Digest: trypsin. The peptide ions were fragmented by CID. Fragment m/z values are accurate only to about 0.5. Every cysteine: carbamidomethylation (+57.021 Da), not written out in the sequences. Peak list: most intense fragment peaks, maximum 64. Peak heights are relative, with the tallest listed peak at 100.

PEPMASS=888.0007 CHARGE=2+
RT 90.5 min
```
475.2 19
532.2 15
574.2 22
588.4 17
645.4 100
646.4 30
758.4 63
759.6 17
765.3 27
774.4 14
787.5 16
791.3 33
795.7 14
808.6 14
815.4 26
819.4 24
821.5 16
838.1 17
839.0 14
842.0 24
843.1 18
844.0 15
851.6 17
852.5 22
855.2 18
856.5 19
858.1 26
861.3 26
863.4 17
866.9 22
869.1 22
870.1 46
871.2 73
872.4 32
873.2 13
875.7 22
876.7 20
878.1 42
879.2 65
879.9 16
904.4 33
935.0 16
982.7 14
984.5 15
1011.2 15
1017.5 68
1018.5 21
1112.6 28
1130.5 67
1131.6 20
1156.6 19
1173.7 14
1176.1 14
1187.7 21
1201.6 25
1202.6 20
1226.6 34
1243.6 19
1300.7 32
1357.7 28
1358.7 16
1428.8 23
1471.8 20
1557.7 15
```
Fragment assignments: 1017.5 (y10), 1173.7 (y11), 758.4 (b6), 1357.7 (b12), 1428.8 (b13), 1226.6 (b11-H2O), 574.2 (a5), 879.2 (parent-H2O^2+), 759.6 (b6 isotope), 1018.5 (y10 isotope), 1358.7 (b12 isotope)
Ranked matches:
  FQRLGRNVSDAIASLK: 0.55
  LPALHILNAGSNQLTGR: 0.10
Another sequence also explains some of the peaks.
Precursor neutral mass: 1773.987 Da